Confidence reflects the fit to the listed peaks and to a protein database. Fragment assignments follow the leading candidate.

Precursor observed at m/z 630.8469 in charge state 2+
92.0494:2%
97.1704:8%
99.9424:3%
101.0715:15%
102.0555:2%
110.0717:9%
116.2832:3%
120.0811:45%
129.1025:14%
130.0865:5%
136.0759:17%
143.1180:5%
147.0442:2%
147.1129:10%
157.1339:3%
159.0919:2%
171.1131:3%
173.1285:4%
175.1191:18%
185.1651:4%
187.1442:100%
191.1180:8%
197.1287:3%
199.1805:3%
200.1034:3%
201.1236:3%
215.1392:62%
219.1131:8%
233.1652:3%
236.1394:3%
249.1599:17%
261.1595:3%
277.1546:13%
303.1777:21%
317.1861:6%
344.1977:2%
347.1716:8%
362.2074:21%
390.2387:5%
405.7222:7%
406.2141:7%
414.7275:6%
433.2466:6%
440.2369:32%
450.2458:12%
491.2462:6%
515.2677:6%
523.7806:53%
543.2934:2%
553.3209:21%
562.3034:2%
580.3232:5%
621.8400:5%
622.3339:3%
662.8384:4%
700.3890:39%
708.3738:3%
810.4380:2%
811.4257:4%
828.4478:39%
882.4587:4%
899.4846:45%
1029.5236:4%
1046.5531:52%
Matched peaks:
  175.12 y1
  303.18 y2
  440.24 y3
  553.32 y4
  700.39 y5
  828.45 y6
  414.73 y6^2+
  899.48 y7
  450.25 y7^2+
  1046.55 y8
  523.78 y8^2+
  580.32 y9^2+
  215.14 b2
  362.21 b3
  433.25 b4
  708.37 b6
  811.43 y6-NH3
  406.21 y6-NH3^2+
  882.46 y7-NH3
  1029.52 y8-NH3
  515.27 y8-NH3^2+
  197.13 b2-H2O
  344.20 b3-H2O
  543.29 b5-H2O
  187.14 a2
  621.84 precursor-H2O^2+
  622.33 precursor-NH3^2+
  191.12 FA-CO internal
  200.10 AQ internal
  219.11 FA internal
  233.17 LF-CO internal
  261.16 LF internal
  347.17 FAQ internal
  101.07 immonium Q
  110.07 immonium H
  120.08 immonium F
Rank 1: TLFAQFLHQR (0.99)
Modified residues: none; Calculated mass: 1259.6775 Da; Precursor mass error: +1.4 ppm; Cleavages seen: 9 of 9; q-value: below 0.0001; Neutral mass: 1259.679 Da; Order not shown by the fragments: none

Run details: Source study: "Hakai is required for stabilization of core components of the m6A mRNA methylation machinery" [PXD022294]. Species of origin: Drosophila melanogaster. Conditions of this sample: strain: S2R+; material: cells; genotype: control knockdown (lacZ dsRNA). enzyme=trypsin. The fragmentation method was HCD, and the measurements were made on Q Exactive Plus.